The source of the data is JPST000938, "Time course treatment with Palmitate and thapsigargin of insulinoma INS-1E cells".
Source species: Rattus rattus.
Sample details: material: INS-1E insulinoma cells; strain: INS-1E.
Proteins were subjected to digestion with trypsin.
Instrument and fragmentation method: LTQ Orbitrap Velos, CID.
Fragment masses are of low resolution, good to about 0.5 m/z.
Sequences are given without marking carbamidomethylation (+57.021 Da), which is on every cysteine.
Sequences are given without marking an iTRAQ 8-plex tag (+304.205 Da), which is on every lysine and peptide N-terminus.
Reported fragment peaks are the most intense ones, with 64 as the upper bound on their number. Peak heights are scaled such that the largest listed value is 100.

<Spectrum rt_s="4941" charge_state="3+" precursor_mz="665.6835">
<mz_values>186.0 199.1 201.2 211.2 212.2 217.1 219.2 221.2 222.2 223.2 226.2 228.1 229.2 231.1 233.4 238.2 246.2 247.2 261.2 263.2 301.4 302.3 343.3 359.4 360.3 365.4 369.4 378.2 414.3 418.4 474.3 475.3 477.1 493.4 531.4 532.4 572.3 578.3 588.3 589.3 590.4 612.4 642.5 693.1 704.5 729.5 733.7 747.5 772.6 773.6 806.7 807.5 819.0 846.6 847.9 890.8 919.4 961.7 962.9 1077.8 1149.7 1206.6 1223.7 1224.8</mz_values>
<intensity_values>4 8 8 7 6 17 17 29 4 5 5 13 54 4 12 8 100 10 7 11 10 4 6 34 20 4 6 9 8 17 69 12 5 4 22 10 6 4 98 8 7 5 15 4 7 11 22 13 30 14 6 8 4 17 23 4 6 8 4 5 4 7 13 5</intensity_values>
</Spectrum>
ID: LLDTVDDM[Oxidation]LANDIAR
Confidence in the match: secure
Formula: C77[13C]7H143N22[15N]O30S
Explained intensity: 62%
From protein: EH domain-containing protein 1 (Ehd1, Q641Z6)
Observed mass: 1994.029 Da
Order not fixed by the main ion series: D3-T4, L9-A10, A14-R15
Ions assigned: 229.2 = y2-NH3; 246.2 = y2; 359.4 = y3; 418.4 = b1; 474.3 = y4; 475.3 = y4 13C; 531.4 = b2; 532.4 = b2 13C; 588.3 = y5; 589.3 = y5 13C; 612.4 = b8 2+; 642.5 = y6-NH3; 704.5 = b10 2+; 729.5 = b4-H2O; 747.5 = b4; 772.6 = y7; 773.6 = y7 13C; 819.0 = b12 2+; 846.6 = b5; 919.4 = y8; 961.7 = b6; 1223.7 = b8; 1224.8 = b8 13C